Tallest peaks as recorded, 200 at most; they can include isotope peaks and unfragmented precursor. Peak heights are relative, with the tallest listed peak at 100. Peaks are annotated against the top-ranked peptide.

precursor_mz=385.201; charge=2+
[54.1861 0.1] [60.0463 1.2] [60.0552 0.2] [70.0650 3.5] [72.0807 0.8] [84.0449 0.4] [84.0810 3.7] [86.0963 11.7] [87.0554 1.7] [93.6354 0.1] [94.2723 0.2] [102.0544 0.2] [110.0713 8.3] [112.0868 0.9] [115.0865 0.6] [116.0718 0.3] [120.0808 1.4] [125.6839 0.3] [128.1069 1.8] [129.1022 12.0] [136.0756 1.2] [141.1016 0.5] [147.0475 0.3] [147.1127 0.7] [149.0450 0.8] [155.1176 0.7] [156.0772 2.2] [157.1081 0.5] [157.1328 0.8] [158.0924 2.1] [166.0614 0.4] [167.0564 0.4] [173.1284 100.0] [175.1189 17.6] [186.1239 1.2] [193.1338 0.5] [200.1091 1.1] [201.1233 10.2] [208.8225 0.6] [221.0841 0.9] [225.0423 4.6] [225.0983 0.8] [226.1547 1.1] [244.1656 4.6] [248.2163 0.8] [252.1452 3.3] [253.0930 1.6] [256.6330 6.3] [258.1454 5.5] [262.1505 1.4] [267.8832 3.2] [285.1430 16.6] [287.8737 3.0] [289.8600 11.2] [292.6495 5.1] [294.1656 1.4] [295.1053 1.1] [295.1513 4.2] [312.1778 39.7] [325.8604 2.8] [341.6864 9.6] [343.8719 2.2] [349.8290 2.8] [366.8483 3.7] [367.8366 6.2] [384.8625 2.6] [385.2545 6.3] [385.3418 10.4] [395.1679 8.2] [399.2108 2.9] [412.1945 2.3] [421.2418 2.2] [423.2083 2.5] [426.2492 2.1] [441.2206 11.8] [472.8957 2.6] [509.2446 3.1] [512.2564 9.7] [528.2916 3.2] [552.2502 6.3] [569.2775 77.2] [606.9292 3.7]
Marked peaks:
84.0449 → imm E-H2O
86.0963 → imm L/I
102.0544 → imm E
110.0713 → imm H
112.0868 → imm R-NH3
157.1081 → y1-H2O+
158.0924 → y1-NH3+
173.1284 → a2+
175.1189 → y1+
201.1233 → b2+
256.6330 → y4++
258.1454 → b3+
285.1430 → y5++
294.1656 → y2-H2O+
295.1513 → y2-NH3+
312.1778 → y2+
341.6864 → y6++
395.1679 → internal-GAEH
423.2083 → y3-H2O+
441.2206 → y3+
512.2564 → y4+
552.2502 → y5-NH3+
569.2775 → y5+
Suggested sequence: SLGAEHR 0.99
Chemical formula: C31H52N12O11
Intensity explained: 71%
Backbone bonds with an ion: 6 of 6
Neutral mass: 768.387 Da
Residues the ladder does not order: none

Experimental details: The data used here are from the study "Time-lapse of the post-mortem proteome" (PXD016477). The material is from Mus musculus. Conditions of this sample: strain: CBB6F1; material: mandible (dentary); genotype: wild type; treatment: post-mortem at 21 °C; time: 24 h post-mortem. Peptides were generated by digestion with trypsin. Source instrument: Q Exactive.